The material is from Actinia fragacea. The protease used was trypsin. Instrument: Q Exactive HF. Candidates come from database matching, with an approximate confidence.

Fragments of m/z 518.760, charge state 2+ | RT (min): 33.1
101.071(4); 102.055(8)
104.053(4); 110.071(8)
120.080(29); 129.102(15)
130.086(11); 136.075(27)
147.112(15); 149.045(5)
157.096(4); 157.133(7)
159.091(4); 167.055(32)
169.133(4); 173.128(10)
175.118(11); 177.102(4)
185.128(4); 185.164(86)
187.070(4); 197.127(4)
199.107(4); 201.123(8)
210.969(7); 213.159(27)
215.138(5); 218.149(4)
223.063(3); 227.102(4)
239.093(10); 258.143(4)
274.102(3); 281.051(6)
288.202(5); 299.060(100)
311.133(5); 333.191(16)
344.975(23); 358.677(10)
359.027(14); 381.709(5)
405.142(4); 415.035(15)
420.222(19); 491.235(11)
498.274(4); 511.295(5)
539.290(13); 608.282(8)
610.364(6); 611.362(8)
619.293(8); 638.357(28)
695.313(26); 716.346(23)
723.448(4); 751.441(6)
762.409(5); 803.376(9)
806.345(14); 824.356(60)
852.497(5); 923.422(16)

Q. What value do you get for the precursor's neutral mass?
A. M = (m/z − 1.00728) × 2 = 1035.505 Da.

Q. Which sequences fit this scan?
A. LVESGMSWK
Probability: 99%

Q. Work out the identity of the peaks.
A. 147.112 = y1, 333.191 = y2, 420.222 = y3, 608.282 = y5, 695.313 = y6, 824.356 = y7, 923.422 = y8, 213.159 = b2, 129.102 = y1-H2O, 130.086 = y1-NH3, 806.345 = y7-H2O, 185.164 = a2, 274.102 = internal-ESG, 405.142 = internal-ESGM, 102.055 = immonium E, 104.053 = immonium M, 159.091 = immonium W